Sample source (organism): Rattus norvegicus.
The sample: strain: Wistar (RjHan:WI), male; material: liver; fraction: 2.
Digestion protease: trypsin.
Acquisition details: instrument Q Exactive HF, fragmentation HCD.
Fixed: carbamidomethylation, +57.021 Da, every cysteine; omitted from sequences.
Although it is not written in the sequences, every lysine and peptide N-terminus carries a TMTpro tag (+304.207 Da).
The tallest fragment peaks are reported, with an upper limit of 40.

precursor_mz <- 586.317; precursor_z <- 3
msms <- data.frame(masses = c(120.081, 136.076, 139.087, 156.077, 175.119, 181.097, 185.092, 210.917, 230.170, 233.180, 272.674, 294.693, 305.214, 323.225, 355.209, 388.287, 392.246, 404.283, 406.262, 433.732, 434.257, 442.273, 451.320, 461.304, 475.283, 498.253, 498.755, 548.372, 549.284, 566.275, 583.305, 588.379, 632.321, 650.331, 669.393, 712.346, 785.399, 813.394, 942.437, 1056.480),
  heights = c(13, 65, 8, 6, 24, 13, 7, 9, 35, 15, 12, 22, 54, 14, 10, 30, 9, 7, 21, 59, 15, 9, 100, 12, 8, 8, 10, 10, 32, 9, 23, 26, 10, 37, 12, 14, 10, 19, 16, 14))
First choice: EDTYENLHK
Est. probability: 99%
Modifications: only the fixed ones
Theoretical neutral mass: 1755.9289 Da
Intensity explained: 53%
Backbone bonds with an ion: 8 of 8
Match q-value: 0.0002
Source protein: Transferrin receptor protein 2 (Tfr2, B2GUY2)
Taxon: Rattus norvegicus
Labelled peaks: 451.320: y1 +K; 588.379: y2 +H; 294.693: y2++; 434.257: b1 +E; 549.284: b2 +D; 650.331: b3 +T; 813.394: b4 +Y; 942.437: b5 +E; 1056.480: b6 +N; 632.321: b3-H2O; 406.262: a1; 785.399: a4; 136.076: imm. Y; 305.214: tag ion